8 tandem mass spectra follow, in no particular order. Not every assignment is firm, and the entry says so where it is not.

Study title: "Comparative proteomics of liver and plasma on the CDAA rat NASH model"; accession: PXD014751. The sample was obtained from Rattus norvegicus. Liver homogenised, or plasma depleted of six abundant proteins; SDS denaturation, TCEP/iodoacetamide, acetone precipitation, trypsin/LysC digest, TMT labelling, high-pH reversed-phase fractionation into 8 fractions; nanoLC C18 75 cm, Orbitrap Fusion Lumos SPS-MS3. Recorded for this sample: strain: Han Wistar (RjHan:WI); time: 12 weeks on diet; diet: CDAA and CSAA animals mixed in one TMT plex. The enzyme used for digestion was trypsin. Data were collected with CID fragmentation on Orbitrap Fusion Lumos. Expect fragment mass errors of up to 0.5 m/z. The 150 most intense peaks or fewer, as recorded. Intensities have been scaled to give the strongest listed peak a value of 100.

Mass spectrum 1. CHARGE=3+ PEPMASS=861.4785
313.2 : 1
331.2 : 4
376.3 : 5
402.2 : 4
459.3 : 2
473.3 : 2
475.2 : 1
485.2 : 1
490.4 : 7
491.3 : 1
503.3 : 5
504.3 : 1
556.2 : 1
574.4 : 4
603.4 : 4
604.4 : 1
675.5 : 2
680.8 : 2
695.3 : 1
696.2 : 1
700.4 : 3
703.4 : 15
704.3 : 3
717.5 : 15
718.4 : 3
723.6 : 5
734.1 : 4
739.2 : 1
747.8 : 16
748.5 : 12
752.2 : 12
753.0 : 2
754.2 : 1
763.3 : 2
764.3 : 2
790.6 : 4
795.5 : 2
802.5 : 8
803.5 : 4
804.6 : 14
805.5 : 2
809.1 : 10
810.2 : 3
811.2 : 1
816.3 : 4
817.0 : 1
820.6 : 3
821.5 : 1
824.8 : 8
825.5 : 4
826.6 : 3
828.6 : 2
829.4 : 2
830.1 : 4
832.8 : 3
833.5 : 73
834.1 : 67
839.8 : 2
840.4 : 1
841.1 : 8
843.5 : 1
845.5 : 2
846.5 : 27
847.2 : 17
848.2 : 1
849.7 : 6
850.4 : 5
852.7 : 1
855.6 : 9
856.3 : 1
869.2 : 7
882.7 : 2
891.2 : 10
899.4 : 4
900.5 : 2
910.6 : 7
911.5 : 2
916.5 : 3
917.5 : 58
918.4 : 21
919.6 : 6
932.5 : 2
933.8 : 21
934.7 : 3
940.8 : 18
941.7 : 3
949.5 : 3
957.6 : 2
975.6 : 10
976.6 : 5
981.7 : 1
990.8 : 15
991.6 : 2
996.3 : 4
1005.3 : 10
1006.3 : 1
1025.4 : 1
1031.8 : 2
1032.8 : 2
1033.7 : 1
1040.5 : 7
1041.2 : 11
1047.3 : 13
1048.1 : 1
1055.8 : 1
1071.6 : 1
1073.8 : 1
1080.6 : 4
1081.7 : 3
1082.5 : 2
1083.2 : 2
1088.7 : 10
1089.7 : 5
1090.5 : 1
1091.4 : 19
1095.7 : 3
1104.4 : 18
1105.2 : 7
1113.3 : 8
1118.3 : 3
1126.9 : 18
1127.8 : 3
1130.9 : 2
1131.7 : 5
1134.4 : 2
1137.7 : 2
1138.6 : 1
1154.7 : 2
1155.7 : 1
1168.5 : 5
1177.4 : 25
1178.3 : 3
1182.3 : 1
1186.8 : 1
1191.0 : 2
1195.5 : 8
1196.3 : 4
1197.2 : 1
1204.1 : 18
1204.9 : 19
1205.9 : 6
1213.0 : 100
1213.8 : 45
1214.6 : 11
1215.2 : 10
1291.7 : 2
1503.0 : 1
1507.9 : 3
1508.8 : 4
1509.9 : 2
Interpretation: (+229.16)-TATAEVDYGK(+229.16)LEENLNK(+229.16) (99%)
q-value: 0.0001 | Termini: one end was not made by the enzyme
What each peak is: b1 at 331.2, y1 at 376.3, b2 at 402.2, y2 at 490.4, y2 13C at 491.3, b3 at 503.3, b3 13C at 504.3, b4 at 574.4, y3 at 603.4, y3 13C at 604.4, y4-NH3 at 700.4, b5 at 703.4, b5 13C at 704.3, y4 at 717.5, y4 13C at 718.4, y8++ at 723.6, b10++ at 747.8, y9++ at 752.2, b6 at 802.5, b6 13C at 803.5, b11++ at 804.6, y5-H2O at 828.6, y10++ at 833.5, y5 at 846.5, parent-H2O+++ at 855.6, b12++ at 869.2, y11++ at 891.2, b7-H2O at 899.4, b7-H2O 13C at 900.5, b7 at 917.5, b7 13C at 918.4, b13++ at 933.8, y12++ at 940.8, y6 at 975.6, y6 13C at 976.6, b14++ at 990.8, y13++ at 1005.3, b15++ at 1047.3, b8 at 1080.6, b8 13C at 1081.7, y7 at 1088.7, y7 13C at 1089.7, y15++ at 1091.4, b16++ at 1104.4, y16++ at 1126.9, b9 at 1137.7, b9 13C at 1138.6

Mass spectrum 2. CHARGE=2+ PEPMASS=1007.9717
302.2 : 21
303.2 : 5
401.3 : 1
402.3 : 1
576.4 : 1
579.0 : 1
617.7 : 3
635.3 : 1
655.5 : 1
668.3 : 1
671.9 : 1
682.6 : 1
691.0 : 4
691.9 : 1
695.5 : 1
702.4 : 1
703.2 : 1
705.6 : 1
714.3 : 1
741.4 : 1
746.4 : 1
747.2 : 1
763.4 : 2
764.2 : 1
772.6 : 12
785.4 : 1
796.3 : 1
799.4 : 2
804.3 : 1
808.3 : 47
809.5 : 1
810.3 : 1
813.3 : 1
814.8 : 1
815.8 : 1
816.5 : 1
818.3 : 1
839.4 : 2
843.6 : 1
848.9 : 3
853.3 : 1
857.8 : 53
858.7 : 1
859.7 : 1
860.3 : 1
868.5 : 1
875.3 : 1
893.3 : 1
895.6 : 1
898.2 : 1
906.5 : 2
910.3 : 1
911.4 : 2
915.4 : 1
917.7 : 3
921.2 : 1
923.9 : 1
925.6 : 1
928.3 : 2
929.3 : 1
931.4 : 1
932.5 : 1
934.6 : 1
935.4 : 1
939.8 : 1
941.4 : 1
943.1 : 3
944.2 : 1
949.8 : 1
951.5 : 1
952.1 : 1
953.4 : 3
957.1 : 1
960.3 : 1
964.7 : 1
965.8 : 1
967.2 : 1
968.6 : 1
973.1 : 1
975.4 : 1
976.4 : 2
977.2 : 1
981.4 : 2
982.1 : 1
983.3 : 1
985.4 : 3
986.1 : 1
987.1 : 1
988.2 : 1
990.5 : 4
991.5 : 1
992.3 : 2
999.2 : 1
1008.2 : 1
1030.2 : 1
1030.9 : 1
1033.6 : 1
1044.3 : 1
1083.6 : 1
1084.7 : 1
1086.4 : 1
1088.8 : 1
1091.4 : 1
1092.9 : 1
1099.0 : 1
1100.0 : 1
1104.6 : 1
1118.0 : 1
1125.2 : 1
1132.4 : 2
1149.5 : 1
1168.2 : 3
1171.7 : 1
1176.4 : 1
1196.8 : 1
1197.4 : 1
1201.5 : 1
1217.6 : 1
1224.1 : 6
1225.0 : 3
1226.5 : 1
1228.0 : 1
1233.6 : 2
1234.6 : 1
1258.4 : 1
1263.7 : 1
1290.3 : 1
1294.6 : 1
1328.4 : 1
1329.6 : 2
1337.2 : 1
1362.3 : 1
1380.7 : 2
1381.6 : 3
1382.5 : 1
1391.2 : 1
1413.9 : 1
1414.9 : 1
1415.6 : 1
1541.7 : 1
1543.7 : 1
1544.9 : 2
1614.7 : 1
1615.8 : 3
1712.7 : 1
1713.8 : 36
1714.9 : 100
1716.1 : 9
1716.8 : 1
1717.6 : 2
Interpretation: (+229.16)-C(+57.02)TPSENSDLFYAVPW (70%); alternatively something else (30%)
What each peak is: y2 at 302.2, b11++ at 772.6, b9 at 1233.6, b9 13C at 1234.6, b10 at 1380.7, b13 at 1713.8

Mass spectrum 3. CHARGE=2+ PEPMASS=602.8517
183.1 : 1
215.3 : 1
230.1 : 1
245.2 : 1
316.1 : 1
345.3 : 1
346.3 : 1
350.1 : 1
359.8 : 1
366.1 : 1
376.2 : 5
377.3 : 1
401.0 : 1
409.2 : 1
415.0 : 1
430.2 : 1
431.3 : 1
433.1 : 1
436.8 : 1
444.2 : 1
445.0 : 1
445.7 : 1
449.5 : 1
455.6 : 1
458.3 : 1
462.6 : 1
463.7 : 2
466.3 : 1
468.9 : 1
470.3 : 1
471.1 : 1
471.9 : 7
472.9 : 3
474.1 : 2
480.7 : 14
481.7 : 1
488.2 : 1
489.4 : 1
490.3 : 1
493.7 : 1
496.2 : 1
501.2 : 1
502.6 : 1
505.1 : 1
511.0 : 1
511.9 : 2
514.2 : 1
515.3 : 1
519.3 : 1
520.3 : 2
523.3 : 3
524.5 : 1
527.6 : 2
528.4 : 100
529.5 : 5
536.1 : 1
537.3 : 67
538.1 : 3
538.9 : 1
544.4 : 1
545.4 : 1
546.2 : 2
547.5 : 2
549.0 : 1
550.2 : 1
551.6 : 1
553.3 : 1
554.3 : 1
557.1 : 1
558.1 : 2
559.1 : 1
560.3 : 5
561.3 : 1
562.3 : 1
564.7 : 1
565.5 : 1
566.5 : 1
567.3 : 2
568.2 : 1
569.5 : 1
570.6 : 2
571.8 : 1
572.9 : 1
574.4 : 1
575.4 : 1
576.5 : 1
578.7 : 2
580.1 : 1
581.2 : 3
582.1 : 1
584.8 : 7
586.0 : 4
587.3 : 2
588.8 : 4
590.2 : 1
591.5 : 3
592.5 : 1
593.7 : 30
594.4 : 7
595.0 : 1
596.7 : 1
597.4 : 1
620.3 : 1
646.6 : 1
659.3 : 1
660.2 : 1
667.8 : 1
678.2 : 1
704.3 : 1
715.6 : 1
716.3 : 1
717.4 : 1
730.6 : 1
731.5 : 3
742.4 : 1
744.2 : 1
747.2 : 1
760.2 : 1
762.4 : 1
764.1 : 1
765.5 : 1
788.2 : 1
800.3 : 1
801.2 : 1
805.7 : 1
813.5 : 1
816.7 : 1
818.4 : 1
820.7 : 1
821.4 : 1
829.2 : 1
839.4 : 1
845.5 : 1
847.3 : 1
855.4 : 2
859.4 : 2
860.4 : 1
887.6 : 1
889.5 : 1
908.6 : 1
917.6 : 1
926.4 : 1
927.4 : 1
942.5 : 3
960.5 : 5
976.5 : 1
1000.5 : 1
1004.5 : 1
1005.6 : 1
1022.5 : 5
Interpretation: (+229.16)-DLSSVQTLL (45%); alternatively something else (55%)
What each peak is: b7++ at 480.7, parent-H2O++ at 593.7, b5 at 731.5, b6 at 859.4, b6 13C at 860.4, b7-H2O at 942.5, b7 at 960.5

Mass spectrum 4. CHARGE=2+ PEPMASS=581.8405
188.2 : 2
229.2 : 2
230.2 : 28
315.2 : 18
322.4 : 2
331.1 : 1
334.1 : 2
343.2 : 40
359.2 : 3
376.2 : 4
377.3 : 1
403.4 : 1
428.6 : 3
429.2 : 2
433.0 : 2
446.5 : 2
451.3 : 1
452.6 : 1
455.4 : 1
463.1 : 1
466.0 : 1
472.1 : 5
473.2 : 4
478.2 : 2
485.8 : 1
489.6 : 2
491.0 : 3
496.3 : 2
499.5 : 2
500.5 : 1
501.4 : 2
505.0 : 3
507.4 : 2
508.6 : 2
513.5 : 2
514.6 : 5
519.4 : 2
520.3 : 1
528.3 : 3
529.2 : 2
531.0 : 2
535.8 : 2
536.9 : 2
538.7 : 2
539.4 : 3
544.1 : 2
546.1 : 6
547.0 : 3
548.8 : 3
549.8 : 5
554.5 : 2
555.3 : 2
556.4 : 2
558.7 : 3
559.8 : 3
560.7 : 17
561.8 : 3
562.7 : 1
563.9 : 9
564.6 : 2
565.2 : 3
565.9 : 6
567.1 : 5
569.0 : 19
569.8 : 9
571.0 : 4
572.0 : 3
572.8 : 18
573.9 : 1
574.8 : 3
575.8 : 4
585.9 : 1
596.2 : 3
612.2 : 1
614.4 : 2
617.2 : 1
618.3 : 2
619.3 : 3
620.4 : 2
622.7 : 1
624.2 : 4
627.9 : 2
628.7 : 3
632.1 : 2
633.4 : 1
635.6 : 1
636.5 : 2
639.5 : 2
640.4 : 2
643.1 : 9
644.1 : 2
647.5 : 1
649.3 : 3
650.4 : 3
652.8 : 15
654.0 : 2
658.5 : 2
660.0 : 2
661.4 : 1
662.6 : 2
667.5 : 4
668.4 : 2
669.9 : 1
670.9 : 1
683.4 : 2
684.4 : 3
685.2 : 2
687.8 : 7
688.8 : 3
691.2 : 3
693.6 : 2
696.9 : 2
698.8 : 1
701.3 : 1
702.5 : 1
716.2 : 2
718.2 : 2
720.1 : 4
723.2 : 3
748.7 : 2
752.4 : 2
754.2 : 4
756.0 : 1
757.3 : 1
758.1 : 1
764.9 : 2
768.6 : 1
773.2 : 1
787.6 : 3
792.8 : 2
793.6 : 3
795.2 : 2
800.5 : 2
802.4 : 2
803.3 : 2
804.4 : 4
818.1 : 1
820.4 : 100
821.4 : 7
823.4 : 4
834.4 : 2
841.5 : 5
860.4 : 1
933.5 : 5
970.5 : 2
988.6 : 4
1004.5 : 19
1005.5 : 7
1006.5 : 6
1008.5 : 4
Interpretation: (+229.16)-LPVGASSFR (99%)
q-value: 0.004 | Termini: one end was not made by the enzyme
What each peak is: a1 at 315.2, b1 at 343.2, b3 at 539.4, parent-H2O++ at 572.8, b4 at 596.2, y6 at 624.2, b5-H2O at 649.3, b5 at 667.5, b5 13C at 668.4, y8 at 820.4, y8 13C at 821.4, b7-H2O at 823.4, b7 at 841.5, b8 at 988.6

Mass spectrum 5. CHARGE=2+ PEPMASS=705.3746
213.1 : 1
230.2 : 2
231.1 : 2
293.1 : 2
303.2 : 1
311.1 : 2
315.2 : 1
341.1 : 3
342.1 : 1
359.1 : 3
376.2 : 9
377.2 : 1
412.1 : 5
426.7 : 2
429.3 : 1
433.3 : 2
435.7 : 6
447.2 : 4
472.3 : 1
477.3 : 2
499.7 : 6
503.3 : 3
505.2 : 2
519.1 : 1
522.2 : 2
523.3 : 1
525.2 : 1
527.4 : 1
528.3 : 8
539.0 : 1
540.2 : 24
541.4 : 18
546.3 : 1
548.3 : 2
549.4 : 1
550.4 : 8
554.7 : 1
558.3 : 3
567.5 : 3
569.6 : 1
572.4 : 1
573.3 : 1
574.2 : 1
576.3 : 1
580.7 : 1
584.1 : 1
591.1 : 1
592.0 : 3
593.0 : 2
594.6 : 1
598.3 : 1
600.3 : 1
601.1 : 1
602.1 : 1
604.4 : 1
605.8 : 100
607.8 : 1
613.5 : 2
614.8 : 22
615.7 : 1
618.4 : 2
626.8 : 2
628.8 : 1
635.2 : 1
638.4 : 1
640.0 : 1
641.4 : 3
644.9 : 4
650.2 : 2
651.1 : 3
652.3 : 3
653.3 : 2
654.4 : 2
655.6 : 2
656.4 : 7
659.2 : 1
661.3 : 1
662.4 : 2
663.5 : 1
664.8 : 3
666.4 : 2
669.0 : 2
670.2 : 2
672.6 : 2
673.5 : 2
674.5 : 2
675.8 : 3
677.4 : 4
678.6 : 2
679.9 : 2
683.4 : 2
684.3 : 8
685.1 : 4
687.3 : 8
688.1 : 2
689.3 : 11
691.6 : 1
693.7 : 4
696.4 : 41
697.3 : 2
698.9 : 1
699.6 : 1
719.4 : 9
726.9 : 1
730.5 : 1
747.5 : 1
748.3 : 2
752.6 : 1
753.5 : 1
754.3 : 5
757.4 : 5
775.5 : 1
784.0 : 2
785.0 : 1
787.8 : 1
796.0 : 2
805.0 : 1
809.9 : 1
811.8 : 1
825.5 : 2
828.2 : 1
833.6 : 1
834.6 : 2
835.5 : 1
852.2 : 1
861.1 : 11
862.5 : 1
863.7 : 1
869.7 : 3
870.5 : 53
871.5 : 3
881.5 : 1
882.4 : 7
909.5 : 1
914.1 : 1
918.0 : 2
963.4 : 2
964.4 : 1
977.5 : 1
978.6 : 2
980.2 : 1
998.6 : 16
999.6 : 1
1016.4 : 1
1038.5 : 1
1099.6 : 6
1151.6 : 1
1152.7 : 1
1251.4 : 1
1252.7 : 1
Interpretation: (+229.16)-QAVQTIQTEY (99%)
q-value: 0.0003 | Termini: one end was not made by the enzyme
What each peak is: y2 at 311.1, y4-H2O at 522.2, b3 at 528.3, y4 at 540.2, b4 at 656.4, parent-H2O++ at 696.4, y6 at 754.3, b5 at 757.4, b6 at 870.5, b6 13C at 871.5, y7 at 882.4, y8-H2O at 963.4, y8-H2O 13C at 964.4, b7 at 998.6, b7 13C at 999.6, b8 at 1099.6

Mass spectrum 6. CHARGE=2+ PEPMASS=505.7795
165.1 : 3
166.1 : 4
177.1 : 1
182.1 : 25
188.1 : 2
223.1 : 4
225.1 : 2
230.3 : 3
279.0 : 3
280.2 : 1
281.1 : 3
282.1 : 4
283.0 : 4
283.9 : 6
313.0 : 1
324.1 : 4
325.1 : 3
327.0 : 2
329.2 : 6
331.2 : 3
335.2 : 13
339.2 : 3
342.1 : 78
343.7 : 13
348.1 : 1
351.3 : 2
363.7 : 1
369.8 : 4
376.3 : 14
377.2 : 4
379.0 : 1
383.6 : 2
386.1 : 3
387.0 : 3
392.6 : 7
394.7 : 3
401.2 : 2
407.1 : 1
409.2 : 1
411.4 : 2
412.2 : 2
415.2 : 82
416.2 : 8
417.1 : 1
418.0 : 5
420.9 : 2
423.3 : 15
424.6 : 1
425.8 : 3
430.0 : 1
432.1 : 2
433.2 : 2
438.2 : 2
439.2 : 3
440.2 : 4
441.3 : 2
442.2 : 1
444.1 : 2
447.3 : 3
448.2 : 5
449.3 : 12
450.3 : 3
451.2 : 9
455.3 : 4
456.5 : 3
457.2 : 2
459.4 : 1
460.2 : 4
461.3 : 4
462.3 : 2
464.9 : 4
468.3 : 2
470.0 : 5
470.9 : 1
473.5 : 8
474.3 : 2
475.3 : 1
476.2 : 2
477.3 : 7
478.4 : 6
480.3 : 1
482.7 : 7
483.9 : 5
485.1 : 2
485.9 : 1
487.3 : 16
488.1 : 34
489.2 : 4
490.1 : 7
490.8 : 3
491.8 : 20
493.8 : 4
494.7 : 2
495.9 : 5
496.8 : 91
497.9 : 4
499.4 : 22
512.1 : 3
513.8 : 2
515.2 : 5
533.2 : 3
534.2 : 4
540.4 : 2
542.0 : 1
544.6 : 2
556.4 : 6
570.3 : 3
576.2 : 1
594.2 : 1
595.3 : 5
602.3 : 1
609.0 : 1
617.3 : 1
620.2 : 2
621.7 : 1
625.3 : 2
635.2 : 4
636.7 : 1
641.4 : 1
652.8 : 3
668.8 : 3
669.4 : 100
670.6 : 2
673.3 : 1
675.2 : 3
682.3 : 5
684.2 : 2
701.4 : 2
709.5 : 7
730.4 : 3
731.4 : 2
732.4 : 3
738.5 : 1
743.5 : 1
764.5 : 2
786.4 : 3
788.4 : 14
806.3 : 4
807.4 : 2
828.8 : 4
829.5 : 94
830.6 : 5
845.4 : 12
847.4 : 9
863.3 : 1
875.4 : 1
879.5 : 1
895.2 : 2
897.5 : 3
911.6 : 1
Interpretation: (+229.16)-VGLGIC(+57.02)Y (99%)
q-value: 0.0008 | Termini: one end was not made by the enzyme
What each peak is: y1 at 182.1, y2-H2O at 324.1, b1 at 329.2, y2 at 342.1, parent-H2O++ at 496.8, b3 at 499.4, y4 at 512.1, b4 at 556.4, b5 at 669.4, b5 13C at 670.6, y6 at 682.3, b6 at 829.5, b6 13C at 830.6

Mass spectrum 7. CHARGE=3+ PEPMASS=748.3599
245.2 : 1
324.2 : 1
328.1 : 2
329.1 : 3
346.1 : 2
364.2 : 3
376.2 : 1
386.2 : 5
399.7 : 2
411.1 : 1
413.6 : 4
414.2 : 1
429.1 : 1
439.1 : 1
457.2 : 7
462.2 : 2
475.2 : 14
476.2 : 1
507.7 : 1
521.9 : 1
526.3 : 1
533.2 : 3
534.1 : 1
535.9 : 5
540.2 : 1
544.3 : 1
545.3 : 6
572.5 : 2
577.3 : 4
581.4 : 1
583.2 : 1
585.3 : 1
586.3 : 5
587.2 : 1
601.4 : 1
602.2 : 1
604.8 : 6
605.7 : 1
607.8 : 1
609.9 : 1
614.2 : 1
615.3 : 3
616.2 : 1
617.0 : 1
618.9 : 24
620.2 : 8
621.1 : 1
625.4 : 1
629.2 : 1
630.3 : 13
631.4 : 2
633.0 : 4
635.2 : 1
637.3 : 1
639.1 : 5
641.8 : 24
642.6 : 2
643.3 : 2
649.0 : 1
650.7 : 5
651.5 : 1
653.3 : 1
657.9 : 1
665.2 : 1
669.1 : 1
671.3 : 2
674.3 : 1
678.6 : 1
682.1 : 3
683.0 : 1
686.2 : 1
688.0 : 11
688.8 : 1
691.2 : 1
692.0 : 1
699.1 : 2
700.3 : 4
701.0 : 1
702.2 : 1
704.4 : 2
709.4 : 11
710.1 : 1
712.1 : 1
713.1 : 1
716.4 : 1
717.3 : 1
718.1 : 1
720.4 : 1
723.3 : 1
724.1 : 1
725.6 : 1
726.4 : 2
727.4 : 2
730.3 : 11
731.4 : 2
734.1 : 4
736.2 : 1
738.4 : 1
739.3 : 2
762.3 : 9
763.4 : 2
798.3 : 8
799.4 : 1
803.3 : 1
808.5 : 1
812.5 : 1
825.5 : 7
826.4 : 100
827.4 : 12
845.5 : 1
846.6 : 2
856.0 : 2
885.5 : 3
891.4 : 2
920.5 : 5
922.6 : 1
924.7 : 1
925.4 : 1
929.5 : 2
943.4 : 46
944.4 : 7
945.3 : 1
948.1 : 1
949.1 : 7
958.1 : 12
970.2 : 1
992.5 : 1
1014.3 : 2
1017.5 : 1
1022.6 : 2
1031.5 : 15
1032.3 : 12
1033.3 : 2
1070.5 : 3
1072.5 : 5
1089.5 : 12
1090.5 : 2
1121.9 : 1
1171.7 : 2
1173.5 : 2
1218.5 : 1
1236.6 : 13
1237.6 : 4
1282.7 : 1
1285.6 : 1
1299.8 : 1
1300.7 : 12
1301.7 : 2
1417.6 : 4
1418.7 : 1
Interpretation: (+229.16)-DVGEPVPFTEPPESFGFY (99%)
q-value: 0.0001 | Termini: one end was not made by the enzyme
What each peak is: y2 at 329.1, y3 at 386.2, y4 at 533.2, y4 13C at 534.1, b9-H2O++ at 577.3, b9++ at 586.3, y5 at 620.2, y5 13C at 621.1, b4 at 630.3, b4 13C at 631.4, b10-H2O++ at 641.8, b10++ at 650.7, b5-H2O at 709.4, a6 or y14-H2O++ at 798.3, b6 at 826.4, b6 13C at 827.4, b14++ at 856.0, b15-H2O++ at 920.5, b15++ at 929.5, y8 at 943.4, y8 13C at 944.4, b16-H2O++ at 949.1, b16++ at 958.1, b17-H2O++ at 1022.6, b17++ at 1031.5, b8 at 1070.5, y9 at 1072.5, b9 at 1171.7, b10 at 1300.7, b10 13C at 1301.7, y12 at 1417.6, y12 13C at 1418.7

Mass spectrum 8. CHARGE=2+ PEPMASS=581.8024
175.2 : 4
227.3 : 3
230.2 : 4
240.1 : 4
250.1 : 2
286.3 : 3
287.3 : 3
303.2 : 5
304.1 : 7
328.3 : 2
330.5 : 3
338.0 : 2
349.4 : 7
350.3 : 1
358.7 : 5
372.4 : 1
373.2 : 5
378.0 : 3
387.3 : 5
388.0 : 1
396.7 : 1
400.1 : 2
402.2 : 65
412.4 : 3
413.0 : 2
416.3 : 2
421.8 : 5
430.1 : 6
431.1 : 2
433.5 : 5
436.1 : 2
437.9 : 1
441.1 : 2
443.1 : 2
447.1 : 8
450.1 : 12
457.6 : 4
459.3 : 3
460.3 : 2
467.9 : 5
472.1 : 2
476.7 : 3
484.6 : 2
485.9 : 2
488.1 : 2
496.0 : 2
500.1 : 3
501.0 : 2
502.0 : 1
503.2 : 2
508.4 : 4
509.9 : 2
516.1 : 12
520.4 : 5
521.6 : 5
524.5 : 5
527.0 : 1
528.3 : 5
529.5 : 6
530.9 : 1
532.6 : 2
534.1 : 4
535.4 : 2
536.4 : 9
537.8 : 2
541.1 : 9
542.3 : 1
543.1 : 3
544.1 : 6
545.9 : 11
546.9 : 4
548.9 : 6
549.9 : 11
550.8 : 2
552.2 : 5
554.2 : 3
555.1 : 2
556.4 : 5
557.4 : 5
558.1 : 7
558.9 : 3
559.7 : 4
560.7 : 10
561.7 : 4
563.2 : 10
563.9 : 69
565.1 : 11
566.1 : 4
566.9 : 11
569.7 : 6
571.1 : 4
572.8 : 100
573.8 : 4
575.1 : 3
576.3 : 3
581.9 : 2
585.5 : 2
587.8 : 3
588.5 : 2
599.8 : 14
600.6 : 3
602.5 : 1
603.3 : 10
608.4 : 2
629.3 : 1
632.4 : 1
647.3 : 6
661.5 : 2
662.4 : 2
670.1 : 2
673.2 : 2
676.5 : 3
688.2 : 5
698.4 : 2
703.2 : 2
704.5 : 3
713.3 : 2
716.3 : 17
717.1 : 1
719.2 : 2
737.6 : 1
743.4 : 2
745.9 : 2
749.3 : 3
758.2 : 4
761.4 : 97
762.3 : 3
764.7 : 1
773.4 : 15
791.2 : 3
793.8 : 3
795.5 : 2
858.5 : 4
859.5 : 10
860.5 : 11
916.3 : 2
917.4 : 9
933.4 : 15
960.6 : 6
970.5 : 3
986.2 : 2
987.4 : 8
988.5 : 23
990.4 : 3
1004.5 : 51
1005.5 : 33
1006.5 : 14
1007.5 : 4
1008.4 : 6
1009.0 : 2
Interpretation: (+229.16)-GDGGSLGSGAR (99%)
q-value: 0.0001 | Termini: one end was not made by the enzyme
What each peak is: y3 at 303.2, y4-NH3 at 373.2, b2 at 402.2, b3-H2O at 441.1, b3 at 459.3, b4 at 516.1, parent-H2O++ at 572.8, b5 at 603.3, y7 at 647.3, b6-H2O at 698.4, b6 at 716.3, y9 at 761.4, y9 13C at 762.3, b7 at 773.4, b8 at 860.5, b9 at 917.4, b10-H2O at 970.5, b10 at 988.5